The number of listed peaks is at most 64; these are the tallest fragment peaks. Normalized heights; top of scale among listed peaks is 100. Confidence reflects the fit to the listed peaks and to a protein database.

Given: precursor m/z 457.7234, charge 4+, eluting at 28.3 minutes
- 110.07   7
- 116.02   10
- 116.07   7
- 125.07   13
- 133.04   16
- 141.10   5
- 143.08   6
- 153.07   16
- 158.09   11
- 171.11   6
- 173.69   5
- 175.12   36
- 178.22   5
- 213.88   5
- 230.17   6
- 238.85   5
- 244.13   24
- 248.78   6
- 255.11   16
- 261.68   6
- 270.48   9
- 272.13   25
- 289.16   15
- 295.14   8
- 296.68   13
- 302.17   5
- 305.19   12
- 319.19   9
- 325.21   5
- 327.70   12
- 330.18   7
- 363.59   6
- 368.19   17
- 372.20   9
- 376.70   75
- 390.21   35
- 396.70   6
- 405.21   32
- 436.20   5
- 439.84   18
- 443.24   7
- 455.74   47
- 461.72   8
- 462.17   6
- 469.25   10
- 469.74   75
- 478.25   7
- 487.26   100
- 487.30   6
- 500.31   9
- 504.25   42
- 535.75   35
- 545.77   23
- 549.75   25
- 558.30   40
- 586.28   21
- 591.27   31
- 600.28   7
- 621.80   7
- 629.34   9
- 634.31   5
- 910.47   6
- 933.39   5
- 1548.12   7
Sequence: [TMT6plex]-RNHDGEC[Carbamidomethyl]TAAPTNR, 99%
Molecular formula: C69[13C]4H119N26[15N]O26S
Explained intensity: 60%
Cleavages seen: 12 of 13
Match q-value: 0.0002
Protein match: Nuclear pore complex protein Nup160 (NUP160, Q12769)
Residues: 1160-1173
Organism: Homo sapiens
Neutral mass: 1826.864 Da
Residues whose order the peaks leave open: R1-N2
Peak labels:
- 110.07: imm H
- 133.04: imm C(cam)
- 143.08: int(AA)
- 158.09: y1-NH3
- 175.12: y1
- 230.17: whole tag
- 244.13: y4++
- 270.48: b5+++
- 272.13: y2-NH3
- 289.16: y2
- 319.19: b3++
- 368.19: b4-NH3++
- 372.20: y3-H2O
- 376.70: b4++
- 390.21: y3
- 396.70: b5-NH3++
- 405.21: b5++
- 469.25: y4-H2O
- 469.74: b6++
- 487.26: y4
- 500.31: b2
- 549.75: b7++
- 558.30: y5
- 591.27: b8-H2O++
- 600.28: b8++
- 629.34: y6

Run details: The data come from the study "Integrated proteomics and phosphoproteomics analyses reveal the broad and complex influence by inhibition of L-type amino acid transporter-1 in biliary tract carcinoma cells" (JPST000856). The sample was sourced from Homo sapiens. Experimental condition: strain: KKU-213; material: biliary tract cancer cells; extract: whole proteome. Peptides were generated by digestion with trypsin. Spectra from Q Exactive.